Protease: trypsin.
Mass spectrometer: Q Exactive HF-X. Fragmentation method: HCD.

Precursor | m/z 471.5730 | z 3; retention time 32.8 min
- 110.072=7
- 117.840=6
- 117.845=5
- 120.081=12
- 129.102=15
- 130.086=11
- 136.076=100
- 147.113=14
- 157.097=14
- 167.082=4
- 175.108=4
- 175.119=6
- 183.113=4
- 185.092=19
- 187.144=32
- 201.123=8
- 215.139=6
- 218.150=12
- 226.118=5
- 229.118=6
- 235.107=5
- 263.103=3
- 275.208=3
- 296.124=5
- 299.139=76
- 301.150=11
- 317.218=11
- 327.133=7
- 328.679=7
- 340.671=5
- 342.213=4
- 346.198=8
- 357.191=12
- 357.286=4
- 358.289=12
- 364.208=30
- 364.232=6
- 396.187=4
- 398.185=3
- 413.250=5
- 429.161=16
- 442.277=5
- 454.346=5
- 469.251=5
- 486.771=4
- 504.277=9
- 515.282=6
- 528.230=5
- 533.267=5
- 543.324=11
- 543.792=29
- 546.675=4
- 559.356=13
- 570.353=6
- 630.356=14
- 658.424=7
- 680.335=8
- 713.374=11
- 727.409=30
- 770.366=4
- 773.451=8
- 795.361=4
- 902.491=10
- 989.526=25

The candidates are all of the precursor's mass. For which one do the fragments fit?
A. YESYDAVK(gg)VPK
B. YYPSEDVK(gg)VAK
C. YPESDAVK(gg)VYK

(B)
Matching the b and y ions to the spectrum gives 1 for A, 10 for B and 1 for C.

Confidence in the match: 99%
Annotated peaks:
147.113  y1
218.150  y2
317.218  y3
559.356  y4
658.424  y5
773.451  y6
902.491  y7
989.526  y8
543.792  y9^2
327.133  b2
129.102  y1-H2O
130.086  y1-NH3
201.123  y2-NH3
299.139  a2
396.187  a3
157.097  int(PS-CO)
167.082  int(PS-H2O)
185.092  int(PS)
342.213  int(VK(gg))
413.250  int(K(gg)VA)
429.161  int(PSED)
528.230  int(PSEDV)
770.366  int(PSEDVK(gg))
136.076  Imm-Y